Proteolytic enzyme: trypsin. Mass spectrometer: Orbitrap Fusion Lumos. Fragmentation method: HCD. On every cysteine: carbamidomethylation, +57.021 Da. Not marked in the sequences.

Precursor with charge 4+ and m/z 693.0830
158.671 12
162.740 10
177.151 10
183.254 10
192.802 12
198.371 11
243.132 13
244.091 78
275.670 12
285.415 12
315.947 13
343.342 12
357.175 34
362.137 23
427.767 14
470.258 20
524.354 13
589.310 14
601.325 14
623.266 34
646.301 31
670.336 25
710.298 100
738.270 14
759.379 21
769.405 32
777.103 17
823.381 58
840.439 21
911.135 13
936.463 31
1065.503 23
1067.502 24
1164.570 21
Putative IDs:
  DQIIEAVSAM[Oxidation]SVMDVVELISAM[Oxidation]EEK, 50%
  DQIIEAVSAMSVM[Oxidation]DVVELISAM[Oxidation]EEK, 40%
Localization is not certain.
Precursor neutral mass: 2768.303 Da
Fragment matches under the best match: 243.13: internal IE; 244.09: b2; 357.18: b3; 470.26: b4; 623.27: y5; 646.30: y6-CH4SO; 670.34: b6; 710.30: y6; 759.38: y7-CH4SO; 769.41: b7; 823.38: y7; 936.46: y8; 1065.50: y9; 1164.57: y10